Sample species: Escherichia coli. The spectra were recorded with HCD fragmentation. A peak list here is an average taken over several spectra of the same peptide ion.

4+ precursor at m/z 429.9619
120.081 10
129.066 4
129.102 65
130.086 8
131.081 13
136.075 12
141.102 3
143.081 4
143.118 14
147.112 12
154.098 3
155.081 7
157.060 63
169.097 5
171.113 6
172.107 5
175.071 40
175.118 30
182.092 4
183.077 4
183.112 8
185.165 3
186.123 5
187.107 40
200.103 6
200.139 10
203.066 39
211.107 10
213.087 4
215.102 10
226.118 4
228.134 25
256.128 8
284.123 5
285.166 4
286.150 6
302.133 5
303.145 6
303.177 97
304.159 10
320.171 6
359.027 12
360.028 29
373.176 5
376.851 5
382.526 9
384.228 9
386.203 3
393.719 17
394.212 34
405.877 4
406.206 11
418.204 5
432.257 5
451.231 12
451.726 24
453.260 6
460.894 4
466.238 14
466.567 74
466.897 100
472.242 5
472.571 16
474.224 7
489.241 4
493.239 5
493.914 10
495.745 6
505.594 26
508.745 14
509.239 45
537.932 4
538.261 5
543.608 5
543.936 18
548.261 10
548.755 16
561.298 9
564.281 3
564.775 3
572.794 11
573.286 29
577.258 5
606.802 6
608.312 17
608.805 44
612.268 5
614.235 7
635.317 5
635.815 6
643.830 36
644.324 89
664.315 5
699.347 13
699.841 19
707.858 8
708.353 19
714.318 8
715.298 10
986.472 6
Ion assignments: 175.118 -> y1, 303.177 -> y2, 418.204 -> y3, 489.241 -> y4, 394.212 -> y7++, 451.726 -> y8++, 509.239 -> y9++, 573.286 -> y10++, 382.526 -> y10+++, 608.805 -> y11++, 406.206 -> y11+++, 644.324 -> y12++, 708.353 -> y13++, 472.571 -> y13+++, 505.594 -> y14+++, 543.936 -> y15+++, 203.066 -> b2, 302.133 -> b3, 285.166 -> y2-H2O, 286.150 -> y2-NH3, 699.347 -> y6-NH3, 564.281 -> y10-H2O++, 564.775 -> y10-NH3++, 635.317 -> y12-H2O++, 635.815 -> y12-NH3++, 699.841 -> y13-NH3++, 284.123 -> b3-H2O, 175.071 -> a2, 143.081 -> AA internal, 172.107 -> QA-CO internal, 187.107 -> DV-CO internal, 200.103 -> QA internal, 200.139 -> AK internal, 215.102 -> DV internal, 228.134 -> VQ internal, 386.203 -> AAKD internal
Call: SDVQAAKDDAARAN(+0.98)QR (0.99)
Chemical formula: C67H113N25O28; Calculated mass: 1715.8187 Da; Intensity explained: 48%; Source protein: Major outer membrane lipoprotein Lpp (lpp, P69776); Stretches of unproven order: A10-R12